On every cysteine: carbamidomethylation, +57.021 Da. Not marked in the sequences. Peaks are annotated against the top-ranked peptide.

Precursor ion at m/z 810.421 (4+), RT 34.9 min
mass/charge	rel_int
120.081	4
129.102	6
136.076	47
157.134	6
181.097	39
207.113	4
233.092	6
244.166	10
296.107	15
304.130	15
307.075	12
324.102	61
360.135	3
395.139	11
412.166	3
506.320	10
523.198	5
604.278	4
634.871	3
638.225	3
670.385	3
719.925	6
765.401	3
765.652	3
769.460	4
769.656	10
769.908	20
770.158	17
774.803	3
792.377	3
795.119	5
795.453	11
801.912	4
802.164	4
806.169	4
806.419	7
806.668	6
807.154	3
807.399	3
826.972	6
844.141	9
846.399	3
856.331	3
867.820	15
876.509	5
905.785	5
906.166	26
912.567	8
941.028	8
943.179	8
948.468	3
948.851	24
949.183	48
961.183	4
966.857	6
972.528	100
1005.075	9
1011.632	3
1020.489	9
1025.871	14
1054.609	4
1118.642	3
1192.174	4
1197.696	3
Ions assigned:
y(2) 244.166
y(8) 912.567
y(9) 1011.632
y(9) 2+ 506.320
y(11) 1197.696
y(12) 2+ 634.871
y(14) 2+ 719.925
y(15) 2+ 769.460
y(16) 2+ 826.972
y(17) 2+ 876.509
y(18) 2+ 941.028
y(19) 2+ 1005.075
y(19) 3+ 670.385
y(20) 2+ 1054.609
y(21) 2+ 1118.642
y(22) 2+ 1192.174
y(22) 3+ 795.119
y(23) 3+ 844.141
y(24) 3+ 867.820
y(25) 3+ 906.166
y(26) 3+ 948.851
y(27) 3+ 972.528
y(28) 3+ 1025.871
y(28) 4+ 769.656
b(2) 324.102
b(3) 395.139
b(4) 523.198
b(5) 638.225
b(7) 856.331
y(1)-H2O 129.102
a(2) 296.107
prec-NH3 4+ 806.169
int CAQ 360.135
immonium F 120.081
immonium Y 136.076
y(28) 4+ iso1 769.908
y(28) 4+ iso2 770.158
y(22) 3+ iso1 795.453
prec-NH3 4+ iso1 806.419
prec-NH3 4+ iso2 806.668
y(26) 3+ iso1 949.183
Best candidate: YCAQDAFFQVKEVDVGLAADVGTLQRLPK
P(correct): 99%
Explained intensity: 79%; Protein's organism: Homo sapiens; Stretches of unproven order: G16-L17, A19-D20, G22-L27, P28-K29

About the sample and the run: The sample under study is from Homo sapiens. Sample details: clinical group: histologically normal; time: fetal; material: ovary; extract: basic reversed-phase peptide fractionation; method: basic reversed-phase fractionation, LTQ Orbitrap Velos; fraction: 15. Digestion of the proteins employed trypsin. The spectra were recorded with HCD fragmentation.